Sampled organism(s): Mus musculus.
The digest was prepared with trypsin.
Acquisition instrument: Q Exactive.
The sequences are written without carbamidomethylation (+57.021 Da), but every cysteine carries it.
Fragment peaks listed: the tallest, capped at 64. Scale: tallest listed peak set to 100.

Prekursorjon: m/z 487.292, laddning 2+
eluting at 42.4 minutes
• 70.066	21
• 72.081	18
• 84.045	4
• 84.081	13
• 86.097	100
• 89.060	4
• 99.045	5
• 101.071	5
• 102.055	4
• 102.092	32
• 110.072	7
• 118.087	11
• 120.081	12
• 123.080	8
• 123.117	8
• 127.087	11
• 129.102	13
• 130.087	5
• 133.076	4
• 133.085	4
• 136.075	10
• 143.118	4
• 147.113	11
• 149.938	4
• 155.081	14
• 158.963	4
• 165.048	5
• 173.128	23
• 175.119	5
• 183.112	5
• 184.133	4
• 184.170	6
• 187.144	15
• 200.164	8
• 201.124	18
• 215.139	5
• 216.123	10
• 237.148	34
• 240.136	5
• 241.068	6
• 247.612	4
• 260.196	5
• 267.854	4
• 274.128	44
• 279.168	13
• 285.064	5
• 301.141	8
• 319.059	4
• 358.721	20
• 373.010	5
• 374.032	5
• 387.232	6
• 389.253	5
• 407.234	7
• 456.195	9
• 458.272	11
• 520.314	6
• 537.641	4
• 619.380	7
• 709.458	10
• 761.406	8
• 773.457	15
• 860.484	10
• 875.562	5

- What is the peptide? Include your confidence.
  1) LSGPVIM[+15.9949]LK (prob. 99%)

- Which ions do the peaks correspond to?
  imm P	70.066
imm V	72.081
imm K-NH3	84.081
imm L/I	86.097
internal GP-CO	127.087
y1-H2O	129.102
y1-NH3	130.087
y1	147.113
internal GP	155.081
a2	173.128
b2-H2O	183.112
b2	201.124
b3-H2O	240.136
y2	260.196
y6(2+)	358.721
y7(2+)	387.232
y3	407.234
y4	520.314
y5	619.380
y7-CH4SO	709.458
y7	773.457
y8	860.484

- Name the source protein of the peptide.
  Polypeptide N-acetylgalactosaminyltransferase 13 (Galnt13, Q8CF93), residues 487 to 495.

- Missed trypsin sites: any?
  No, none.

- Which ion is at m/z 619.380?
  The peak at m/z 619.380 belongs to y5, i.e. the last 5 residues (VIMLK), charge 1+.

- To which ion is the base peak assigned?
  Assignment for m/z 86.097: imm L/I, i.e. the immonium ion of leucine or isoleucine.